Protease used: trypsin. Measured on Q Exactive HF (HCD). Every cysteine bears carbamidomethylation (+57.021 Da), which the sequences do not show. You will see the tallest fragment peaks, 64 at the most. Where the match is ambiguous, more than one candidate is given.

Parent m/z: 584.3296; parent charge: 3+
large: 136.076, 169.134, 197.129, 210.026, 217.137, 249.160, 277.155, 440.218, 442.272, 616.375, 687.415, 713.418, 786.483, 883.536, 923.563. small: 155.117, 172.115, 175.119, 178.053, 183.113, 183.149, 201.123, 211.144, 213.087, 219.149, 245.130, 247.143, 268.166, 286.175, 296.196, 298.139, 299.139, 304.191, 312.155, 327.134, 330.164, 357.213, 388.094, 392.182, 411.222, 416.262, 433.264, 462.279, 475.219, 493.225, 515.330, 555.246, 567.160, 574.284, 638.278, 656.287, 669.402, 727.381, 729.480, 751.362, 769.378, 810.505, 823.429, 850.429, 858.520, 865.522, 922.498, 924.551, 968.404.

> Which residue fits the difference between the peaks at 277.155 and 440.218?
The gap comes to 163.063. The residue that fits is tyrosine (Y), residue mass 163.063.

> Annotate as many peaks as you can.
y6+ = 687.415; y8+ = 883.536; int VP-CO = 169.134; immonium Y = 136.076; a2+ = 249.160; y5+ = 616.375; y8++ = 442.272; y7+ = 786.483; int VP = 197.129; b2+ = 277.155; b3+ = 440.218; int PVA = 268.166; y4+ = 515.330; y3+ = 416.262; y1+ = 175.119; y8-H2O+ = 865.522; int LDT-H2O = 312.155; int YY = 327.134; int YYLD = 555.246; int TV-H2O = 183.113; b6+ = 769.378; int YLD = 392.182; int YY-CO = 299.139; b6-H2O+ = 751.362; int YLDT = 493.225; int LDT = 330.164; y8-H2O++ = 433.264; y6-H2O+ = 669.402; b7-H2O+ = 850.429; int TV = 201.123; int VPV = 296.196

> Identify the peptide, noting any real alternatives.
IYYLDTVPVATVQLR
Confidence: high, 99%

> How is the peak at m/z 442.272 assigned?
The peak at m/z 442.272 comes from y8++, that is, the last 8 residues (PVATVQLR), charge 2+.

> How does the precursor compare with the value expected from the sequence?
The mass error is +0.3 ppm, as the calculated m/z is 584.3295.

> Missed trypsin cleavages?
There are none.